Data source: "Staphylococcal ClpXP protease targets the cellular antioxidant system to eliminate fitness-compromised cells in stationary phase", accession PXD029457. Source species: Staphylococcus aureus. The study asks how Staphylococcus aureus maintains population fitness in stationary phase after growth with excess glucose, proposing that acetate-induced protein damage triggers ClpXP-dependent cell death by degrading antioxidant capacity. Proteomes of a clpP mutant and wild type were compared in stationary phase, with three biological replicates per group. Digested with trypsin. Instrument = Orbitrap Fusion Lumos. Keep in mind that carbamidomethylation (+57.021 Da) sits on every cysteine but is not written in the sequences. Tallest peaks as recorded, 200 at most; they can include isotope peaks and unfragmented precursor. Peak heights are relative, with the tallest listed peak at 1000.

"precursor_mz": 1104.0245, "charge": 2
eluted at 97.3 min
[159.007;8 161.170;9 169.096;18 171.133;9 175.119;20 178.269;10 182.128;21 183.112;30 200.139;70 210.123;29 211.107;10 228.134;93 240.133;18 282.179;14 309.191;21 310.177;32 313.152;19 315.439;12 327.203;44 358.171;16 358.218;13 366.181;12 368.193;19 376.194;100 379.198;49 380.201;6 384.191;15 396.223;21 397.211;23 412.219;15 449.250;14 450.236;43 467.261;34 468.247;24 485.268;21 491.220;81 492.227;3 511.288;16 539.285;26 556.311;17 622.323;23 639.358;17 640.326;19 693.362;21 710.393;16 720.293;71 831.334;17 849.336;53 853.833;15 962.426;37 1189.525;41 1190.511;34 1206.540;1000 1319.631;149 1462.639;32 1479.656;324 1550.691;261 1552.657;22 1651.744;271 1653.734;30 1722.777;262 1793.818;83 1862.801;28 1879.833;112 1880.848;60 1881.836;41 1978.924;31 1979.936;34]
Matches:
1. QVVSAATACIPFLENDDSNR | very high
Mods: only the fixed ones; Chemical formula: C92H147N27O34S; Taxon: Staphylococcus aureus; Residues whose order the peaks leave open: Q1-V2, P11-F12, N15-D16, S18-N19
Assignments: 1206.540: y_10 | 1479.656: y_12 | 1651.744: y_14 | 1722.777: y_15 | 1550.691: y_13 | 1319.631: y_11 | 376.194: y_3 | 228.134: b_2 | 1793.818: y_16 | 491.220: y_4 | 720.293: y_6 | 200.139: a_2 | 849.336: y_7 | 327.203: b_3 | 1189.525: y_10-NH3 | 962.426: y_8 | 467.261: b_5-H2O | 310.177: b_3-NH3 | 1462.639: y_12-NH3 | 210.123: b_2-H2O | 539.285: b_6-NH3 | 468.247: b_5-NH3 | 397.211: b_4-NH3 | 309.191: b_3-H2O | 396.223: b_4-H2O | 485.268: b_5 | 175.119: y_1 | 640.326: b_7-NH3 | 556.311: b_6 | 211.107: b_2-NH3 | 492.227: y_4 M+1